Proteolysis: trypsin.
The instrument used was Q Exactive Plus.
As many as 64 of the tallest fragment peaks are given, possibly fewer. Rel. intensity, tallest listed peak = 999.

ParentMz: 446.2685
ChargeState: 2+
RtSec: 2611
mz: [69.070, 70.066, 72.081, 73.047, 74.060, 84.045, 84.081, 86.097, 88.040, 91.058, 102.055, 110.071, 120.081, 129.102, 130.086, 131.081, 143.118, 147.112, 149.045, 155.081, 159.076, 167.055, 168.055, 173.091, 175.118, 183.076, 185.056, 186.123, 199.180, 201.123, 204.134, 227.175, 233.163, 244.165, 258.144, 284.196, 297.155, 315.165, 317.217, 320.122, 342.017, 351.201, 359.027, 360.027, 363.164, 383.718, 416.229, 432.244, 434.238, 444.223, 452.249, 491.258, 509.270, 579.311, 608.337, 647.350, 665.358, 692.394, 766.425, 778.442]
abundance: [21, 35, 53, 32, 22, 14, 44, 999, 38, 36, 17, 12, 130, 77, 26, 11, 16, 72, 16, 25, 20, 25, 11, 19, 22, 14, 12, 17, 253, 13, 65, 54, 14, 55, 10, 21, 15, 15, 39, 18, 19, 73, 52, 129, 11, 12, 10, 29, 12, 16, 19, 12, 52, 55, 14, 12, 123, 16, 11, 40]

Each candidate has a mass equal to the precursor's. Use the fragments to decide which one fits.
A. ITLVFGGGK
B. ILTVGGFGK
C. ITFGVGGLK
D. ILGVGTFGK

The answer is ILGVGTFGK, option D.

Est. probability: 99%
Matched peaks: 86.097 is immonium L/I; 199.180 is a2; 120.081 is immonium F; 665.358 is y7; 129.102 is y1-H2O; 351.201 is y3; 147.112 is y1; 204.134 is y2; 227.175 is b2; 72.081 is immonium V; 509.270 is y5; 84.081 is immonium K-NH3; 778.442 is y8; 130.086 is y1-NH3; 74.060 is immonium T; 284.196 is b3; 159.076 is GT internal; 452.249 is y4; 186.123 is y2-H2O; 315.165 is GVGT internal; 608.337 is y6; 491.258 is y5-H2O; 647.350 is y7-H2O; 434.238 is y4-H2O; 363.164 is GTFG internal; 131.081 is GT-CO internal; 258.144 is VGT internal
Looks chimeric with: EALFDGIK, charge 2, m/z 446.74; its peaks: 317.217 is y3; 432.244 is y4; 579.311 is y5; 692.394 is y6